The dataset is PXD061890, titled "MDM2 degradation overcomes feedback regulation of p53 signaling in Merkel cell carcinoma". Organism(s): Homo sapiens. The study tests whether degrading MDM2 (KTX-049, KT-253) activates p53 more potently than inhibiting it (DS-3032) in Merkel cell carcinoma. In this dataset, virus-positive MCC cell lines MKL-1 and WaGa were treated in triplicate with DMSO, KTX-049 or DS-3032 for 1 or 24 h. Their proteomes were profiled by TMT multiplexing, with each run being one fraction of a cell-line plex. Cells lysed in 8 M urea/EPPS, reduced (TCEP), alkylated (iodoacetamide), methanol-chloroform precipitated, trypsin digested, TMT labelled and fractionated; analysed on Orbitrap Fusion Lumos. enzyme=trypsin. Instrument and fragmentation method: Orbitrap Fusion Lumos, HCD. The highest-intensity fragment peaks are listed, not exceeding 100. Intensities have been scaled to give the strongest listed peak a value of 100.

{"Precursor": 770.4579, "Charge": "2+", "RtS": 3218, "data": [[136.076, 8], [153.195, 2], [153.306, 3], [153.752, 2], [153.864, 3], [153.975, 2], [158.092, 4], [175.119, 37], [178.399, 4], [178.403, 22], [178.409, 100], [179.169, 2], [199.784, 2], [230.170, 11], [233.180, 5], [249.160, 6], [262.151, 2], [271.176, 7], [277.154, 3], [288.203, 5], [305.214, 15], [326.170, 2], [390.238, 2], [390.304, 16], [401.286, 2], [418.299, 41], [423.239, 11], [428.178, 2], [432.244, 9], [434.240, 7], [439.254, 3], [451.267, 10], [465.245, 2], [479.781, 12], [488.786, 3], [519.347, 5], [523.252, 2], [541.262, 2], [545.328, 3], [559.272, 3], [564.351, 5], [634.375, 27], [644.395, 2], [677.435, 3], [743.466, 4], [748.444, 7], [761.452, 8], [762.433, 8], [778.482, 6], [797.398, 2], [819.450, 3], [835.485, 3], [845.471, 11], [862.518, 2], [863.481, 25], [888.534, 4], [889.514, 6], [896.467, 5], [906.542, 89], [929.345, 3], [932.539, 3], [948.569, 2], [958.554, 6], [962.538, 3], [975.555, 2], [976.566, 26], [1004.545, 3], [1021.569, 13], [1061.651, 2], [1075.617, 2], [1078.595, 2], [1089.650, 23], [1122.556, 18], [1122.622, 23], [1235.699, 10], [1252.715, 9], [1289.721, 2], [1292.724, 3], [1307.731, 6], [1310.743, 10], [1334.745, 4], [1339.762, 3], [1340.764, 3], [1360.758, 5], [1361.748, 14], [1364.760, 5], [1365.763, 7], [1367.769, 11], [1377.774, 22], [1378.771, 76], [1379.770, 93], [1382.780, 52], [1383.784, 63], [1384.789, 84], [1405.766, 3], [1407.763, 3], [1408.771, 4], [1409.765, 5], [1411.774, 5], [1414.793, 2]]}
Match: [+304.2071]-LTDQTLIYLR (firm)
Mods: a TMTpro tag on the N-terminus
Formula: C64[13C]7H119N15[15N]2O20
Calculated mass: 1538.8993 Da
Mass error: +1.3 ppm
Intensity explained: 37%
Bonds covered: 9 of 9
Source protein: Lysine-specific demethylase 2A (KDM2A, Q9Y2K7)
Protein positions: 1107-1116
Protein's organism: Homo sapiens
Order not fixed by the main ion series: none
Peak labels: 136.076 -> immonium Y, 158.092 -> y1-NH3, 175.119 -> y1, 271.176 -> y2-NH3, 288.203 -> y2, 305.214 -> tag ion, 390.238 -> internal-LIY, 390.304 -> a1, 418.299 -> b1, 434.240 -> y3-NH3, 451.267 -> y3, 519.347 -> b2, 564.351 -> y4, 634.375 -> b3, 677.435 -> y5, 761.452 -> parent-H2O^2, 762.433 -> b4, 778.482 -> y6, 835.485 -> a5, 845.471 -> b5-H2O, 863.481 -> b5, 888.534 -> y7-H2O, 889.514 -> y7-NH3, 906.542 -> y7, 948.569 -> a6, 958.554 -> b6-H2O, 976.566 -> b6, 1004.545 -> y8-NH3, 1021.569 -> y8, 1061.651 -> a7, 1089.650 -> b7, 1122.622 -> y9, 1252.715 -> b8